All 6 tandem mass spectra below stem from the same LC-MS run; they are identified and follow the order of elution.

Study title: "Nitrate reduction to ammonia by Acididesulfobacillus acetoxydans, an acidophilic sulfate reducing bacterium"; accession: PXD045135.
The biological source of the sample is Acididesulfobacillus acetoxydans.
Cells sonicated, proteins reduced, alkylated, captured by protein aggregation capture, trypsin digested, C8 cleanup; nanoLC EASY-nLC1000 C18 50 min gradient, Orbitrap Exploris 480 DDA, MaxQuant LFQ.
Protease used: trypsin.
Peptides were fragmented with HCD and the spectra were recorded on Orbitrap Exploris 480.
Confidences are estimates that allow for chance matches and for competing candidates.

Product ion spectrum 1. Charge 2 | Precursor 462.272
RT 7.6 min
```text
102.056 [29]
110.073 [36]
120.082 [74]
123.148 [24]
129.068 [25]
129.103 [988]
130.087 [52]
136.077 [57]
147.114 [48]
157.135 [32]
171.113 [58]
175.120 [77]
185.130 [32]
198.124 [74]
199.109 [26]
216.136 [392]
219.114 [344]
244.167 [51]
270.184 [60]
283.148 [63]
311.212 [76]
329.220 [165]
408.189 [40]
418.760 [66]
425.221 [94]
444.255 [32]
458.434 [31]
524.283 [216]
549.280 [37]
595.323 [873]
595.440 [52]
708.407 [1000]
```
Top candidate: SKIAVYSR - 99%
Modifications: none; Monoisotopic mass: 922.5236 Da
Ion assignments:
- 708.407: y6
- 595.323: y5
- 216.136: b2
- 524.283: y4
- 329.220: b3
- 425.221: y3
- 175.120: y1
- 311.212: b3-H2O
- 198.124: b2-H2O
- 418.760: y7++
- 171.113: internal-AV
- 136.077: immonium Y
- 408.189: y3-NH3
- 157.135: internal-IA-CO
- 185.130: internal-IA
- 199.109: b2-NH3

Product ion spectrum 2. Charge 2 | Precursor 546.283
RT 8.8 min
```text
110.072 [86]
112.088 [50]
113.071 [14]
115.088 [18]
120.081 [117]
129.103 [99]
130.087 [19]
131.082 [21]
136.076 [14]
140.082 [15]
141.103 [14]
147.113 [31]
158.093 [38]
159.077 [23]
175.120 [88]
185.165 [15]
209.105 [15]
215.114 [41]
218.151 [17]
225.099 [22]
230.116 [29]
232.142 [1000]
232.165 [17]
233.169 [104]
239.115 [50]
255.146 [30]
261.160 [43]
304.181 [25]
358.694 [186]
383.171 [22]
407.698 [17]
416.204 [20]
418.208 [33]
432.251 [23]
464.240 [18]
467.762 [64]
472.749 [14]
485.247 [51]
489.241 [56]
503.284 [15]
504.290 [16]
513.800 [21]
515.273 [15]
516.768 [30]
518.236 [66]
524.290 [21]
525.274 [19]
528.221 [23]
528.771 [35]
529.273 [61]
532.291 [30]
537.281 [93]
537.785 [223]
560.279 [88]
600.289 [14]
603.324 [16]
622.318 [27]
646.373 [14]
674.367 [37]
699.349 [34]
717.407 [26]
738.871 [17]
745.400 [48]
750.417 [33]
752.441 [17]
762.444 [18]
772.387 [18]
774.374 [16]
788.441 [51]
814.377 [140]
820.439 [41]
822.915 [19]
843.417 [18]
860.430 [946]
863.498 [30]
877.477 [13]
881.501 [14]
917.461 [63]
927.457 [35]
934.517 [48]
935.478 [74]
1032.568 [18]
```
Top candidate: FLDRAAADGR - 90%
Modifications: none; Monoisotopic mass: 1090.5520 Da
Ion assignments:
- 232.142: y2
- 860.430: b8
- 358.694: y7++
- 814.377: y8-NH3
- 120.081: immonium F
- 233.169: a2
- 537.281: precursor-H2O++
- 175.120: y1
- 560.279: y6
- 917.461: b9
- 489.241: y5
- 112.088: immonium R-NH3
- 745.400: b7
- 261.160: b2
- 215.114: y2-NH3
- 158.093: y1-NH3
- 674.367: b6
- 927.457: y9-NH3
- 699.349: y7-NH3
- 418.208: y4
- 532.291: b4
- 717.407: a7
- 416.204: y8++
- 464.240: y9-NH3++
- 407.698: y8-NH3++
- 603.324: b5
- 646.373: a6
- 472.749: y9++

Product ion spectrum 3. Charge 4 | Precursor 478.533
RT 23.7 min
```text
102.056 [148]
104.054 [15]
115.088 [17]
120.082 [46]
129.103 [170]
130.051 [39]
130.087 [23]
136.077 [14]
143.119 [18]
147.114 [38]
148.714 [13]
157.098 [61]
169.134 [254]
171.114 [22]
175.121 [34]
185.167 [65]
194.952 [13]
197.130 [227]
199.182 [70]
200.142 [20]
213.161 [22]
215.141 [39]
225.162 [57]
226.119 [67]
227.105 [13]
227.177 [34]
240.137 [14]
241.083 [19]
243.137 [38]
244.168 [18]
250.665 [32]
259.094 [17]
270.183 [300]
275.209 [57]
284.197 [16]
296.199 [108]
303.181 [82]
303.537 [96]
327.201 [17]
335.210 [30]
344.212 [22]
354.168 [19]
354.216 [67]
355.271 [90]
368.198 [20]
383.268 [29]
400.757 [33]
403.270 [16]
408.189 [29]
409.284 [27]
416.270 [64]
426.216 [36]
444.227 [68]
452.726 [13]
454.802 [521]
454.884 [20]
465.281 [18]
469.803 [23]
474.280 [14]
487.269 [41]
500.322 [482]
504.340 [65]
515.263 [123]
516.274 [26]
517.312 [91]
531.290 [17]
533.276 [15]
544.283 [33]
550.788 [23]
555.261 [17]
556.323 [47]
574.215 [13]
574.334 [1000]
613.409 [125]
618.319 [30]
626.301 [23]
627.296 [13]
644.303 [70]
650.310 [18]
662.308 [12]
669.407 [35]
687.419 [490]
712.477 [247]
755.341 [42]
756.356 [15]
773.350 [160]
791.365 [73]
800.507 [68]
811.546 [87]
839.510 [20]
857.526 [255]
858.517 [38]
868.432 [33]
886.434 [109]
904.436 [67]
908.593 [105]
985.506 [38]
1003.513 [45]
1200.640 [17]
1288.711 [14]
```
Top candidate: EGKFAEEIVPVVIPQKK - 99%
Modifications: none; Monoisotopic mass: 1910.0877 Da
Ion assignments:
- 454.802: y8++
- 500.322: y4
- 712.477: y6
- 129.103: y1-H2O
- 773.350: b7-H2O
- 102.056: a1
- 613.409: y5
- 515.263: b5-H2O
- 886.434: b8-H2O
- 296.199: internal-VPV
- 908.593: y8
- 303.537: y8+++
- 811.546: y7
- 791.365: b7
- 644.303: b6-H2O
- 444.227: b4-H2O
- 354.216: internal-PQK
- 904.436: b8
- 504.340: y9++
- 275.209: y2
- 120.082: immonium F
- 1003.513: b9
- 147.114: y1
- 985.506: b9-H2O
- 250.665: y4++
- 409.284: internal-IVPV
- 550.788: b10++
- 130.087: y1-NH3
- 403.270: y3
- 533.276: b5
- 474.280: precursor-NH3++++
- 452.726: b8++
- 662.308: b6
Likely interfering peptide: VGLIGTLGAR, charge 2, m/z 478.80; its peaks: b2 157.098, y1 175.121, b3 270.183, y3 303.181, b4 383.268, y5 517.312, y6 574.334, y7 687.419, y8 800.507, y9 857.526

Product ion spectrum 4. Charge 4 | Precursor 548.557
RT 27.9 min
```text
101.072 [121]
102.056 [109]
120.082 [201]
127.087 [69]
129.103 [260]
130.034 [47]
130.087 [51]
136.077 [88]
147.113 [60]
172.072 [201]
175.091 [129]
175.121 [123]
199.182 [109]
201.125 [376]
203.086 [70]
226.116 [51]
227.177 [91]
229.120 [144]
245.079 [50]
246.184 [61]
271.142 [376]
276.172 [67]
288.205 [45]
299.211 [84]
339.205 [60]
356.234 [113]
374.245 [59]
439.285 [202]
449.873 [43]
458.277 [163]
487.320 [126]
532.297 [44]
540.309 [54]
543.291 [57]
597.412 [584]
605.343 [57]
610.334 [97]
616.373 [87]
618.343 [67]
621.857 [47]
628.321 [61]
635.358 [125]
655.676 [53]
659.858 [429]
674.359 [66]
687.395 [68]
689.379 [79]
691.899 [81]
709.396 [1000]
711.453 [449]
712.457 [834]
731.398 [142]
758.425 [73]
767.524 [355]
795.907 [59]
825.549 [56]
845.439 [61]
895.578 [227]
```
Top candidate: LLFKVSEEKDSALDEIQVK - 90%
Modifications: none; Monoisotopic mass: 2190.1784 Da
Ion assignments:
- 129.103: y1-H2O
- 120.082: immonium F
- 731.398: y6
- 487.320: y4
- 101.072: immonium Q
- 356.234: b3-H2O
- 102.056: immonium E
- 199.182: a2
- 227.177: b2
- 616.373: y5
- 674.359: b12++
- 845.439: y15++
- 246.184: y2
- 147.113: y1
- 374.245: b3
- 795.907: y14++
- 655.676: y17+++
- 130.087: y1-NH3

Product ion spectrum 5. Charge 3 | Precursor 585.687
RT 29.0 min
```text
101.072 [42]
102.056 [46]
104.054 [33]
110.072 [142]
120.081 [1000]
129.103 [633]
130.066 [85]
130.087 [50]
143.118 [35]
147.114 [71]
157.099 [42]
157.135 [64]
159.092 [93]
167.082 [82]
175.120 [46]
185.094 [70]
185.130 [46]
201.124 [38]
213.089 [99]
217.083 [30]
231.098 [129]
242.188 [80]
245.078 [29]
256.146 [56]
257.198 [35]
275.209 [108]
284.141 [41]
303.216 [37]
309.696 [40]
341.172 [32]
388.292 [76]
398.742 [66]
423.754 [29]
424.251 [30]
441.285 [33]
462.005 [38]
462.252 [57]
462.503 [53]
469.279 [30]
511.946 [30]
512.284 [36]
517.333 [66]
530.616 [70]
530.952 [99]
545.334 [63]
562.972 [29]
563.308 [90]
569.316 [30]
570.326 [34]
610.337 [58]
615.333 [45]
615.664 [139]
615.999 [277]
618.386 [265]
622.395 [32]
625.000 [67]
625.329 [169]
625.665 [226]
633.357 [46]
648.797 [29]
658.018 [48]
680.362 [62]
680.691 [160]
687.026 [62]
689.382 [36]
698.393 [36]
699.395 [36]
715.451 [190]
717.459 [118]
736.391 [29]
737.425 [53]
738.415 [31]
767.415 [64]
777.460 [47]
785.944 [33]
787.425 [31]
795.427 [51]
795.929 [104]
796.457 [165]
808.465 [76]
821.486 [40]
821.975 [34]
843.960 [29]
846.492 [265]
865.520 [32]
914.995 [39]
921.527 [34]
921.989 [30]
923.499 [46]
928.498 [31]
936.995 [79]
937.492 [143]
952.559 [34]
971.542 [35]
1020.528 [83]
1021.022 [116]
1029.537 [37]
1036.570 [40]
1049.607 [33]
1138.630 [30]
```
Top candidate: LAQKLNQIMGLIEKR - 90%
Modifications: none; Monoisotopic mass: 1754.0237 Da
Ion assignments:
- 846.492: y7
- 715.451: y6
- 796.457: b7
- 398.742: b7++
- 157.135: a2
- 545.334: y4
- 777.460: y13-NH3++
- 102.056: immonium E
- 175.120: y1
- 185.130: b2
- 101.072: immonium Q
- 821.486: y14++
- 303.216: y2
- 512.284: b9-NH3++
- 104.054: immonium M
- 441.285: b4
- 424.251: b4-NH3
- 423.754: y7++
Likely interfering peptide: QGFTNATDLADYLAKK, charge 3, m/z 585.97; its peaks: y1 147.114, y2 275.209, y5 622.395, y6 737.425, y7 808.465, y9 1036.570

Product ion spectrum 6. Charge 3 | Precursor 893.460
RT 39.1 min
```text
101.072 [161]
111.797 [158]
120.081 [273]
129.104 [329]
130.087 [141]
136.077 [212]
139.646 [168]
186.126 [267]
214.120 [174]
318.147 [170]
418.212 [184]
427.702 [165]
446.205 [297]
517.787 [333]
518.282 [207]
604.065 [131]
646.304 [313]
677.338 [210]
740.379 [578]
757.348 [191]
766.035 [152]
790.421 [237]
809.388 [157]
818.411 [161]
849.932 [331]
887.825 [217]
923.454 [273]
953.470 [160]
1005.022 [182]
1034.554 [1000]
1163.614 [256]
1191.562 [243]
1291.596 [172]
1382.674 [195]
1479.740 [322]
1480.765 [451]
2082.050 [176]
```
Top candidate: NVSIGDGNPVFVPGYGAPFITSVDGAK - 90%
Modifications: none; Monoisotopic mass: 2677.3388 Da
Ion assignments:
- 1034.554: y10
- 740.379: y15++
- 517.787: y10++
- 129.104: y1-H2O
- 1479.740: y15
- 446.205: internal-PGYGA
- 120.081: immonium F
- 186.126: a2
- 790.421: y8
- 136.077: immonium Y
- 677.338: y7
- 1382.674: y14
- 757.348: b8
- 214.120: b2
- 318.147: internal-PGY
- 953.470: b10
- 130.087: y1-NH3